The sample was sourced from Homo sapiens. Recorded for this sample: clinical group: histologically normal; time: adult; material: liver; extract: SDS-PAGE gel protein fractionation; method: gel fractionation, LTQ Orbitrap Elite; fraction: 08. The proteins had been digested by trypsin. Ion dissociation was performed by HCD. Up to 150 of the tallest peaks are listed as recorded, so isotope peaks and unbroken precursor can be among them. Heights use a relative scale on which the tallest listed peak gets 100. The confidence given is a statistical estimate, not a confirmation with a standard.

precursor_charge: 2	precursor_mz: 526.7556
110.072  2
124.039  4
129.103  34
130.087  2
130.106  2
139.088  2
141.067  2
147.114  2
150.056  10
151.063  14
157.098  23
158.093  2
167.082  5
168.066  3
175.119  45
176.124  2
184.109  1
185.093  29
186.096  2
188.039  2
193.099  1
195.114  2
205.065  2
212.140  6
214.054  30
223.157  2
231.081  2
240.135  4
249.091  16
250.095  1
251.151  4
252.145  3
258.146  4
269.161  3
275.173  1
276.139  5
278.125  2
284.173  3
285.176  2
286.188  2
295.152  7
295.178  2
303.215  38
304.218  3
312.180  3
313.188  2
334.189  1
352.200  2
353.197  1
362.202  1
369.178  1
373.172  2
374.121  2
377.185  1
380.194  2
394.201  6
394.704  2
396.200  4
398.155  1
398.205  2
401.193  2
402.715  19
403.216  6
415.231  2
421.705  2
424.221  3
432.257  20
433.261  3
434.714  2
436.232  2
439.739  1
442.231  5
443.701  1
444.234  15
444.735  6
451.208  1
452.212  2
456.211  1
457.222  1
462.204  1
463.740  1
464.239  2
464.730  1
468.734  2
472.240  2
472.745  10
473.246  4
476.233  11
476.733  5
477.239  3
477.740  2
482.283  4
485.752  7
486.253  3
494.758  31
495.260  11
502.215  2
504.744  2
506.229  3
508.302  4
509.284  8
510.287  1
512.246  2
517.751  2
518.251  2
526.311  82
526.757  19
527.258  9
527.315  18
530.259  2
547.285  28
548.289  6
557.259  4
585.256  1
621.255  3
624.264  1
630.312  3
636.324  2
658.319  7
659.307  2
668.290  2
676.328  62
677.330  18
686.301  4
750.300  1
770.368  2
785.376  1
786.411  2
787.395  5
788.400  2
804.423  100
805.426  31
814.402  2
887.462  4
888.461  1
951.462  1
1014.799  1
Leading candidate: TM[Oxidation]KEDEKR (99%)
Chemical formula: C41H73N13O17S | Share of listed intensity explained: 62% | Order not shown by the fragments: none
Fragment annotation:
158.093	y1-NH3
175.119	y1
176.124	y1 isotope
185.093	b2-CH4SO
186.096	b2-CH4SO isotope
231.081	b2-H2O
240.135	int(KE-H2O)
249.091	b2
250.095	b2 isotope
258.146	int(KE)
276.139	int(M[Oxidation]K)
286.188	y2-NH3
303.215	y2
304.218	y2 isotope
313.188	b3-CH4SO
373.172	int(KED)
374.121	int(EDE)
377.185	b3
394.201	y6-NH3^2+
394.704	y6-NH3^2+ isotope
402.715	y6^2+
403.216	y6^2+ isotope
415.231	y3-NH3
432.257	y3
433.261	y3 isotope
442.231	b4-CH4SO
444.234	y7-CH4SO^2+
444.735	y7-CH4SO^2+ isotope
476.233	y7^2+
476.733	y7^2+ isotope
477.239	y7^2+ 2nd isotope
477.740	y7^2+ 3rd isotope
494.758	prec-CH4SO^2+
495.260	prec-CH4SO^2+ isotope
502.215	int(KEDE)
506.229	b4
517.751	prec-H2O^2+
518.251	prec-H2O^2+ isotope
526.757	prec^2+
527.258	prec^2+ isotope
530.259	y4-NH3
547.285	y4
548.289	y4 isotope
557.259	b5-CH4SO
621.255	b5
658.319	y5-H2O
659.307	y5-NH3
676.328	y5
677.330	y5 isotope
686.301	b6-CH4SO
750.300	b6
786.411	y6-H2O
787.395	y6-NH3
788.400	y6-NH3 isotope
804.423	y6
805.426	y6 isotope
887.462	y7-CH4SO
888.461	y7-CH4SO isotope
951.462	y7